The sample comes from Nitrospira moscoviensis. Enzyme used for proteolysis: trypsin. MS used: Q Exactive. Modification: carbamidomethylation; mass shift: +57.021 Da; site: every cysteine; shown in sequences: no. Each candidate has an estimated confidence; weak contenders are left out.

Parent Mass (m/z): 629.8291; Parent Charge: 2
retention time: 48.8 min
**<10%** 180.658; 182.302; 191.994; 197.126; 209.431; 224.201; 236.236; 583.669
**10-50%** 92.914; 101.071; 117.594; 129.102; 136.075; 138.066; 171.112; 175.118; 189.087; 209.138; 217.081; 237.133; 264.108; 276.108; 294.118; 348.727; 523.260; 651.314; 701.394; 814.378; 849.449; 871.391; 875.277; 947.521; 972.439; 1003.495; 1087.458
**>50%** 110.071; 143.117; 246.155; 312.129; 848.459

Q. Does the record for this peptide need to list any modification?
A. Negative.

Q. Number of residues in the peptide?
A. Residues: 11.

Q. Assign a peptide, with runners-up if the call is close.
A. SSHVFNLLDAR
P(correct): 99%

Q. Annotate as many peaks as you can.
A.
110.07: Imm-H
175.12: y1
209.14: internal-HV-CO
237.13: internal-HV
246.16: y2
294.12: b3-H2O
312.13: b3
701.39: y6
848.46: y7
947.52: y8

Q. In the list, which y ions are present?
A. y1, y2, y6, y7 and y8.